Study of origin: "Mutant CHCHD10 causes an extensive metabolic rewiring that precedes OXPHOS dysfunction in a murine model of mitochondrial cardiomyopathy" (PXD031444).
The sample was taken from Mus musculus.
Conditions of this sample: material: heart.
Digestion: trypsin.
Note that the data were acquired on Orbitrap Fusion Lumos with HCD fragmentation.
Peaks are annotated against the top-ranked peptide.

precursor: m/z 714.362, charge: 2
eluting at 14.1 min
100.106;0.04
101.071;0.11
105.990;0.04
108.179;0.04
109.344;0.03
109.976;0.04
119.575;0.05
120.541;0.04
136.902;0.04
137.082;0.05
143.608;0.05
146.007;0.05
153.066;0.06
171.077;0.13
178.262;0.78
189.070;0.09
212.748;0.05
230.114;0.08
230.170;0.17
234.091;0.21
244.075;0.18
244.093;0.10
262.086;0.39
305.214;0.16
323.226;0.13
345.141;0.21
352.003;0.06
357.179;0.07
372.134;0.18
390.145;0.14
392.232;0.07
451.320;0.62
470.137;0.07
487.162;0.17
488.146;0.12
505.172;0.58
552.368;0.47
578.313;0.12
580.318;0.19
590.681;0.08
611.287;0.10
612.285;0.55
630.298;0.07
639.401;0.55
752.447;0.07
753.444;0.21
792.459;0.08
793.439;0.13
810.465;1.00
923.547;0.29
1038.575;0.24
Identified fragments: 101.071 -> Imm-Q; 230.114 -> TQ internal; 234.091 -> a2; 244.075 -> b2-H2O; 244.093 -> QD internal; 262.086 -> b2; 305.214 -> whole tag; 345.141 -> TQD internal; 357.179 -> QDL internal; 372.134 -> b3-H2O; 390.145 -> b3; 451.320 -> y1; 487.162 -> b4-H2O; 488.146 -> b4-NH3; 505.172 -> b4; 552.368 -> y2; 639.401 -> y3; 753.444 -> y4; 792.459 -> y5-H2O; 793.439 -> y5-NH3; 810.465 -> y5; 923.547 -> y6; 1038.575 -> y7
Putative peptide: C(+57.02)TQDLGNSTK(+304.21)
Posterior probability: 0.99
Theoretical neutral mass: 1426.7047 Da | Bonds covered: 8 of 9 | From protein: Talin-1 (Tln1, P26039) | Position in protein: 1087-1096 | Residues the ladder does not order: C1-T2